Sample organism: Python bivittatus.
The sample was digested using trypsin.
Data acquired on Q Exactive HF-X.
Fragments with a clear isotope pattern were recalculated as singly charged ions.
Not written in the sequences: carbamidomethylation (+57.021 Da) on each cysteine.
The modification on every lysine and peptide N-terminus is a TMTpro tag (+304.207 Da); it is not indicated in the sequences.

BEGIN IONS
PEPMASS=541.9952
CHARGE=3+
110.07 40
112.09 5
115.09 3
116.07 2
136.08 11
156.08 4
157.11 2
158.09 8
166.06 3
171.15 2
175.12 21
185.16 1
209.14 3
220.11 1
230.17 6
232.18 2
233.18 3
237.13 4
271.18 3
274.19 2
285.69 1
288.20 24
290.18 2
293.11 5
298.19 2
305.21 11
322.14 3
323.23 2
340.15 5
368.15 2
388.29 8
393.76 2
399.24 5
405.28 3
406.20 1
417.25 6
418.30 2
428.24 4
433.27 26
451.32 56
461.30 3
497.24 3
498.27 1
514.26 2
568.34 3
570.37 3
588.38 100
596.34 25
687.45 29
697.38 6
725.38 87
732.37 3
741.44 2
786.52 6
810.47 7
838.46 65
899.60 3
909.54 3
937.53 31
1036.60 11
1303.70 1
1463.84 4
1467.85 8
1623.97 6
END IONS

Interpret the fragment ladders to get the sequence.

At charge 3+, a precursor m/z of 541.9952 gives a neutral mass of 1622.964 Da.

Take water plus a proton (19.018) as the start and read the y series from the C-terminus:
y1 451.32: +432.30 = K(+304.21)
y2 588.38: +137.06 = H
y3 687.45: +99.07 = V
y4 786.52: +99.07 = V
y5 899.60: +113.08 = L/I
Step from the final y ion to the whole peptide (MH+): 724.37 = an unresolved gap

b series, N-terminal end first, starting from the mass of a proton (1.007):
b1 433.27: +432.26 = Q with the terminal +304.21
b2 596.34: +163.07 = Y
b3 725.38: +129.04 = E
b4 838.46: +113.08 = L/I
b5 937.53: +99.07 = V
b6 1036.60: +99.07 = V
Spacing between the final b ion and MH+ minus water: 569.36 = a gap that could be H + K(+304.21)

The peptide QYELVVHK is the match, with a theoretical mass of 1622.964 Da. Telling L from I takes more than these masses.

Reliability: 99%
Peak identities:
m/z 451.32: y1
m/z 588.38: y2
m/z 687.45: y3
m/z 786.52: y4
m/z 393.76: y4^2+
m/z 899.60: y5
m/z 433.27: b1
m/z 596.34: b2
m/z 725.38: b3
m/z 838.46: b4
m/z 937.53: b5
m/z 1036.60: b6
m/z 570.37: y2-H2O
m/z 405.28: a1
m/z 568.34: a2
m/z 697.38: a3
m/z 810.47: a4
m/z 909.54: a5
m/z 1623.97: precursor
m/z 209.14: int(VH-CO)
m/z 237.13: int(VH)
m/z 293.11: int(YE)
m/z 406.20: int(YEL)
m/z 110.07: imm(H)
m/z 136.08: imm(Y)
m/z 305.21: whole tag